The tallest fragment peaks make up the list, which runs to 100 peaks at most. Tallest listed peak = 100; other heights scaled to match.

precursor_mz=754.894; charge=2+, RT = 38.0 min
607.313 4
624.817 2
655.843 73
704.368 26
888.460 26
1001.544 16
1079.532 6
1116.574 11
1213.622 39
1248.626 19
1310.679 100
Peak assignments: y6 (704.368) | y8 +PS (888.460) | y9 +L (1001.544) | y10 +D (1116.574) | y11 +P (1213.622) | y11²⁺ (607.313) | y12 +P (1310.679) | y12²⁺ (655.843)
ID: TPPPDLPSMLLDGR, strong
Modified residues: none
Calculated monoisotopic mass: 1507.7705 Da
Intensity explained: 92%
Bond coverage: 6 of 13
Precursor neutral mass: 1507.773 Da

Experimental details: organism=Arabidopsis thaliana. Conditions of this sample: material: rosette leaf, StrepTactin affinity eluate. The proteins were cleaved with trypsin. Which instrument? Q Exactive.